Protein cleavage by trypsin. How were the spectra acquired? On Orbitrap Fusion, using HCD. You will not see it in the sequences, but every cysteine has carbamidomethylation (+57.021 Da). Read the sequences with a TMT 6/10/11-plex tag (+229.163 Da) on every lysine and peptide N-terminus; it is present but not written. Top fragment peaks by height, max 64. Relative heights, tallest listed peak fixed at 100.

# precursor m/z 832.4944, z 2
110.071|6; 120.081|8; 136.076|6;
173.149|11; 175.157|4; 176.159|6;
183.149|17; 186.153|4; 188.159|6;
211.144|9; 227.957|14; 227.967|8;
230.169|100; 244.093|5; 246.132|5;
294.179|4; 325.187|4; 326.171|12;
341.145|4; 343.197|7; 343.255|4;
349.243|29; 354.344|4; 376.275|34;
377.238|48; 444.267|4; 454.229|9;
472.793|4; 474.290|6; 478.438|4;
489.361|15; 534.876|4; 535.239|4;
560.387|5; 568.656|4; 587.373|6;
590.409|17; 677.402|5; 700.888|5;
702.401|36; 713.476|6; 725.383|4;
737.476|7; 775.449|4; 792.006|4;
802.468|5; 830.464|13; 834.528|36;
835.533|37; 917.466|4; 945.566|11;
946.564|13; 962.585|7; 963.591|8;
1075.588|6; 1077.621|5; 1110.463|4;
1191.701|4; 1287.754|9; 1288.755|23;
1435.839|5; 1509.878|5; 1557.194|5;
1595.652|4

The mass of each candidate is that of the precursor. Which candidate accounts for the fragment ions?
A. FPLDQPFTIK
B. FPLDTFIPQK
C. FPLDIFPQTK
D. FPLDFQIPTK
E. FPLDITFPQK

A, which is FPLDQPFTIK.

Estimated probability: 99%
Matched peaks: y1+ = 376.275; y2+ = 489.361; y3+ = 590.409; y4+ = 737.476; y5+ = 834.528; y6+ = 962.585; y7+ = 1077.621; y9+ = 1287.754; b1+ = 377.238; b2+ = 474.290; b3+ = 587.373; b4+ = 702.401; b5+ = 830.464; y6-NH3+ = 945.566; y6-H2O++ = 472.793; a1+ = 349.243; a5+ = 802.468; int(PL-CO) = 183.149; int(PL) = 211.144; int(DQ) = 244.093; int(PLD) = 326.171; int(DQP) = 341.145; int(PLDQ) = 454.229; immonium F = 120.081; whole tag = 230.169; y5+ M+1 = 835.533; y6-NH3+ M+1 = 946.564; y6+ M+1 = 963.591